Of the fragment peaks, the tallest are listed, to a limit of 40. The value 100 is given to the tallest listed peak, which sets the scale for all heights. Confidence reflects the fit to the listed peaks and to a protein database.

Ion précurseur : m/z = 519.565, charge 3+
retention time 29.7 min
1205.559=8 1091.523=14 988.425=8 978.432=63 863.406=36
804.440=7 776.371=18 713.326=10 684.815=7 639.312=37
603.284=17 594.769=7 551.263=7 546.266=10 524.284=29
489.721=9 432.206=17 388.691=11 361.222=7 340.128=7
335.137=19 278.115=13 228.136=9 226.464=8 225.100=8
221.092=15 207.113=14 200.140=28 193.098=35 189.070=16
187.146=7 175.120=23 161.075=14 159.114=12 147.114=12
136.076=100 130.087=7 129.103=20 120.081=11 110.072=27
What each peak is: 110.072 (immonium H); 136.076 (immonium Y); 161.075 (a2); 175.120 (y1); 189.070 (b2); 193.098 (internal GY-CO); 200.140 (internal NI-CO); 221.092 (internal GY); 225.100 (internal SH); 228.136 (internal NI); 278.115 (internal YN); 335.137 (internal GYN); 340.128 (internal DSH); 361.222 (y3); 388.691 (y6²⁺); 432.206 (y7²⁺); 489.721 (y8²⁺); 524.284 (y4); 546.266 (y9²⁺); 594.769 (y10-NH3²⁺); 603.284 (y10²⁺); 639.312 (y5); 684.815 (y11²⁺); 713.326 (y12²⁺); 776.371 (y6); 863.406 (y7); 978.432 (y8); 1091.523 (y9); 1205.559 (y10)
Best candidate: MGYNIDSHDYSVR - very strong, 99%
Formula: C66H97N19O23S; Share of listed intensity explained: 84%; Cleavages seen: 11 of 12; Stretches of unproven order: S11-V12

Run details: The proteins underwent trypsin digestion. The peptide ions were fragmented by HCD.